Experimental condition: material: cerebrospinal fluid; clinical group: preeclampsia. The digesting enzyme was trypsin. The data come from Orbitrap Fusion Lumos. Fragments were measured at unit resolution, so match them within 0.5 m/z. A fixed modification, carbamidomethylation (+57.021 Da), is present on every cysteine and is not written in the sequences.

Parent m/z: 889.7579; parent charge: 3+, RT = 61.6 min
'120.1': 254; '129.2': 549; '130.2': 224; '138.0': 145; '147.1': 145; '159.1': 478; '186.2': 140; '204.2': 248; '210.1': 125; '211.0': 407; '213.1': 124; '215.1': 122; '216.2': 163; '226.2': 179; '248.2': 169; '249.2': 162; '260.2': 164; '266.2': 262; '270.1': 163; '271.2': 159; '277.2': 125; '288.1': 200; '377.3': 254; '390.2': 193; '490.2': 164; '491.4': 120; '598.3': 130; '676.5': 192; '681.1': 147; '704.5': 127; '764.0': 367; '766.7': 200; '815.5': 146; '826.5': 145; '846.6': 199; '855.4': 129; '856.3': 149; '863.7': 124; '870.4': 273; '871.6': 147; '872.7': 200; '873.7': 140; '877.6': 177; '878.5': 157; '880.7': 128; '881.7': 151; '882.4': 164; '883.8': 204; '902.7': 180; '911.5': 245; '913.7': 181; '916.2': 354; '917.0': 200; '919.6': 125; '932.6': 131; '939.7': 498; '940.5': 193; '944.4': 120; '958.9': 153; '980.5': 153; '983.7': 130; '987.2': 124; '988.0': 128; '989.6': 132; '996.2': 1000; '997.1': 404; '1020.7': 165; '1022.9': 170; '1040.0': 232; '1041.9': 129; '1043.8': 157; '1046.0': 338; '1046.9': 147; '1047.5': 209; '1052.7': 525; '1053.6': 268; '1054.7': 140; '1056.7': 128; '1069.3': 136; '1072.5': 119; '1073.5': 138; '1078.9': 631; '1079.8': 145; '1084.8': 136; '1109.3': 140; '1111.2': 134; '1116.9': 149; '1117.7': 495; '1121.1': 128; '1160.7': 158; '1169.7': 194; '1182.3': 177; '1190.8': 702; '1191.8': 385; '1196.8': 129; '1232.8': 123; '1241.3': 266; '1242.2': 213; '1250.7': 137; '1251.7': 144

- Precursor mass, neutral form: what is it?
  That works out to 2666.252 Da: (m/z − 1.00728) × 3.

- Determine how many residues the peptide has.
  It has 21 residues.

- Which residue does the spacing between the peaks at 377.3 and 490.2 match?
  Spacing 112.9 -> leucine or isoleucine (L/I), residue mass 113.1.

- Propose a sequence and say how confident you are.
  WTFEILDETNENKQNEWITEK
How sure: 99%
Not ruled out: n/a

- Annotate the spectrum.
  {"120.1": "Imm-F", "129.2": "y1-H2O+", "147.1": "y1+", "159.1": "Imm-W", "260.2": "a2+", "270.1": "b2-H2O+", "288.1": "b2+", "377.3": "y3+", "490.2": "y4+", "676.5": "y5+", "919.6": "y7+", "939.7": "y15++", "996.2": "y16++", "1047.5": "y8+", "1052.7": "y17++", "1116.9": "y18++", "1190.8": "y19++", "1196.8": "b19++", "1241.3": "y20++"}

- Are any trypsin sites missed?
  1 skipped, after K13.

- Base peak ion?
  m/z 996.2: y16++, the last 16 residues (LDETNENKQNEWITEK), charge 2+.

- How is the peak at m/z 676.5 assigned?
  m/z 676.5 is identified as y5+, representing the last 5 residues (WITEK), charge 1+.